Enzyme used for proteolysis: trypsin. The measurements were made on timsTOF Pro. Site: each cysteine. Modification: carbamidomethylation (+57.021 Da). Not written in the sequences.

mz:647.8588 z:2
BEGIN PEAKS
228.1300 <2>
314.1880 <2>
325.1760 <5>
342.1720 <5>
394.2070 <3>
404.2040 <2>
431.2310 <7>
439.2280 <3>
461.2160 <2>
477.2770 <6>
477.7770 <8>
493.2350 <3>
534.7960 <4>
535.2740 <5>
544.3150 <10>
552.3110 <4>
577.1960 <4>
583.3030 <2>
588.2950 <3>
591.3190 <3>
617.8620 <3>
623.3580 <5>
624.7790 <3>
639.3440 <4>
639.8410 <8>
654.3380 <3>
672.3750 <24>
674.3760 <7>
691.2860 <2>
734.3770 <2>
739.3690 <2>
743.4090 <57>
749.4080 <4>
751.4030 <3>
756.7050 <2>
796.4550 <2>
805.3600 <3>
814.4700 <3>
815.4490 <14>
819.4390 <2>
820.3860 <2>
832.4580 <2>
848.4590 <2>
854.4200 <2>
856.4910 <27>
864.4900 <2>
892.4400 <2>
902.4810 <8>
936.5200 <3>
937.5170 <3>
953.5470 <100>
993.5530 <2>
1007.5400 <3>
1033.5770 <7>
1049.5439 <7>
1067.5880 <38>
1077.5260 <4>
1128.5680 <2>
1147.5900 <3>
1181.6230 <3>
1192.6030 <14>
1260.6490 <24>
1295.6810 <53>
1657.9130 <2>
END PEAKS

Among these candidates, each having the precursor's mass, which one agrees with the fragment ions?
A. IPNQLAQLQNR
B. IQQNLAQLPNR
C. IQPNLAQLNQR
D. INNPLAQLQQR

Answer: D

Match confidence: confident, 99%
Ion assignments:
431.2310	y3
544.3150	y4
672.3750	y5
743.4090	y6
856.4910	y7
953.5470	y8
477.2770	y8^2
1067.5880	y9
1181.6230	y10
591.3190	y10^2
228.1300	b2
342.1720	b3
439.2280	b4
552.3110	b5
751.4030	b7
864.4900	b8
936.5200	y8-NH3
734.3770	b7-NH3
639.3440	p-NH3^2
937.5170	y8-NH3+i